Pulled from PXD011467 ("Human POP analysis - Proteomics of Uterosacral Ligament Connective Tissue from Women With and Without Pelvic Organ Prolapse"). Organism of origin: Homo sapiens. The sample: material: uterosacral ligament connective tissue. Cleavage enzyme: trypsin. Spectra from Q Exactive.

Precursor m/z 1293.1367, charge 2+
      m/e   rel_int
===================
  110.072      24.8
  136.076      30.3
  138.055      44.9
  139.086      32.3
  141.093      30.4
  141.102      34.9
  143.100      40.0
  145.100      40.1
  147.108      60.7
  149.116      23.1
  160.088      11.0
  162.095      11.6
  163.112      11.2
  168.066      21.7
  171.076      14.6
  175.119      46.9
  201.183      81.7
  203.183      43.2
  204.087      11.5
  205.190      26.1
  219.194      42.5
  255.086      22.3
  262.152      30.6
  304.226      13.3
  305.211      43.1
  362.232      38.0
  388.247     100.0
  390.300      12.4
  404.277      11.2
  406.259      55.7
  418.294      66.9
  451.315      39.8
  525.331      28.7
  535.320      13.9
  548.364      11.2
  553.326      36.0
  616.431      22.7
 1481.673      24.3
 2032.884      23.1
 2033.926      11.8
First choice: [iTRAQ8plex]-TFPGFFSPM[Oxidation]LGEFVSETESR
P(correct): 0.55
Alternative assignments: other (confidence 0.45)
Ions assigned: b1 = 406.259, y1 = 175.119, whole tag = 305.211, b2 = 553.326, y2 = 262.152, a2 = 525.331, b2-H2O = 535.320